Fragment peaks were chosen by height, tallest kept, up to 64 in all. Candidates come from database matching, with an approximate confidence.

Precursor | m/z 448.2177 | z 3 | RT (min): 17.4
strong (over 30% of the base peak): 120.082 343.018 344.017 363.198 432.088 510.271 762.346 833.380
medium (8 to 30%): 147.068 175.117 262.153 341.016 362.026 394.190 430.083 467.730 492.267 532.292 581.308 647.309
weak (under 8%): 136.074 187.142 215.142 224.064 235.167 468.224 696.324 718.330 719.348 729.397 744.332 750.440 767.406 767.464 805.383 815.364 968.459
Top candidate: LRDFDDAFTSR
Assignment confidence: 99%
Mods: none | Molecular formula: C58H87N17O20 | Theoretical neutral mass: 1341.6313 Da | Explained intensity: 51% | Cleavages seen: 7 of 10 | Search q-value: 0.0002 | Neutral mass: 1341.631 Da | Residues the ladder does not order: L1-F4
Ions assigned: 175.12 = y1 | 262.15 = y2 | 363.20 = y3 | 510.27 = y4 | 581.31 = y5 | 696.32 = y6 | 532.29 = b4 | 647.31 = b5 | 762.35 = b6 | 833.38 = b7 | 744.33 = b6-H2O | 815.36 = b7-H2O | 805.38 = a7 | 120.08 = imm F

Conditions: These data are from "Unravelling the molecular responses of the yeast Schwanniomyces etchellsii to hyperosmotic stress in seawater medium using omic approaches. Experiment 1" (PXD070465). The proteins underwent trypsin digestion. Analysis was carried out on TripleTOF 6600+.